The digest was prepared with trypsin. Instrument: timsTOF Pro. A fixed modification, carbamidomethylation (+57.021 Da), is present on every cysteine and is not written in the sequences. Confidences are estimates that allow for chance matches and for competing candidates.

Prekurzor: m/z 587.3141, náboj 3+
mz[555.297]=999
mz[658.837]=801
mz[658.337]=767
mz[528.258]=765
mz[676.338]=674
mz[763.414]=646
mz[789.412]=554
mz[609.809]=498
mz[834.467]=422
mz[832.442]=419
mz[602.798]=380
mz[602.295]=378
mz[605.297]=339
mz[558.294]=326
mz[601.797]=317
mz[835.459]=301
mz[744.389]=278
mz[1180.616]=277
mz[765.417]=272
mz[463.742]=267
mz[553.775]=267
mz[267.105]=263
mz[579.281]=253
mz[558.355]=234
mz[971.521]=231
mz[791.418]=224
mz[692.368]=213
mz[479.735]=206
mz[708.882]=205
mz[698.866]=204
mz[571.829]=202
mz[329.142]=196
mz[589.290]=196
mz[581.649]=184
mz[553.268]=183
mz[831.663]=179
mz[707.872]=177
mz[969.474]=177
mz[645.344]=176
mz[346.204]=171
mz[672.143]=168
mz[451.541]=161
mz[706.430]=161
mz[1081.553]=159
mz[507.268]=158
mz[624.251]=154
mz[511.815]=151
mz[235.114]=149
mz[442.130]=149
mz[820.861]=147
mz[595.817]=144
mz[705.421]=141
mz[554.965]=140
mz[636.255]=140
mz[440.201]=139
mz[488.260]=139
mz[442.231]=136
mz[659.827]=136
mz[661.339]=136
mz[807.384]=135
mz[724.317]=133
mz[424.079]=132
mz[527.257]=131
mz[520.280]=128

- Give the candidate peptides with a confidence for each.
  PHIEQAIHEFLVAQK
Confidence in the match: 0.99

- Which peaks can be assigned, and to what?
  y3 +AQK at 346.204, y5 +LV at 558.355, y6 +F at 705.421, y7 +E at 834.467, y8 +H at 971.521, y13(2+) at 763.414, y14(3+) +H at 554.965, b2 +PH at 235.114, b5 +IEQ at 605.297, b6 +A at 676.338, b7 +I at 789.412, b8(2+) +H at 463.742, b9(2+) +E at 528.258, b10(2+) +F at 601.797, b11(2+) +L at 658.337, b12(2+) +V at 707.872, b12-18(2+) at 698.866, parent-17(3+) at 581.649, internal-EQA at 329.142, internal-IHEF at 527.257, b10(2+)+i at 602.295, b10(2+)+2i at 602.798, b11(2+)+i at 658.837